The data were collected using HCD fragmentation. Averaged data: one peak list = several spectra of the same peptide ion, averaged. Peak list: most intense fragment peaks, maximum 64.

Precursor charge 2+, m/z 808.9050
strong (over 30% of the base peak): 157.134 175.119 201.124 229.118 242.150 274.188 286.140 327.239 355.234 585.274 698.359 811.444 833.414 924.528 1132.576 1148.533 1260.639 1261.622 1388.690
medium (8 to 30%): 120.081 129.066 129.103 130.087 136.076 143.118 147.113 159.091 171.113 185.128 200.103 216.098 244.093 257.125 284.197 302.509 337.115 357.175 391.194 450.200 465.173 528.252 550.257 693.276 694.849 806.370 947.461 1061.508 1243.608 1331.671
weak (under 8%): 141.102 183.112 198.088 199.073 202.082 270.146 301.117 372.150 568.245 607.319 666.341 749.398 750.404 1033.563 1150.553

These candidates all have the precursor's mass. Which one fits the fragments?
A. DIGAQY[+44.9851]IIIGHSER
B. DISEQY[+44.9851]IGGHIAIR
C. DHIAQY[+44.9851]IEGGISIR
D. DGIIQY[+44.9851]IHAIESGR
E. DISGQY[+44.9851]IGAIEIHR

Answer: A, DIGAQY[+44.9851]IIIGHSER.

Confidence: almost certain
What each peak is:
175.12: y(1)+
391.19: y(3)+
528.25: y(4)+
585.27: y(5)+
698.36: y(6)+
811.44: y(7)+
924.53: y(8)+
1132.58: y(9)+
1260.64: y(10)+
1331.67: y(11)+
666.34: y(11)++
1388.69: y(12)+
694.85: y(12)++
229.12: b(2)+
286.14: b(3)+
357.18: b(4)+
806.37: b(7)+
568.25: y(5)-NH3+
1243.61: y(10)-NH3+
201.12: a(2)+
129.07: internal-GA
143.12: internal-IG-CO
171.11: internal-IG
200.10: internal-AQ
242.15: internal-IGA
257.13: internal-GAQ
284.20: internal-IIG
337.12: internal-QY[+44.9851]
450.20: internal-QY[+44.9851]I
465.17: internal-GAQY[+44.9851]
136.08: imm. Y
1261.62: y(10)+ isotope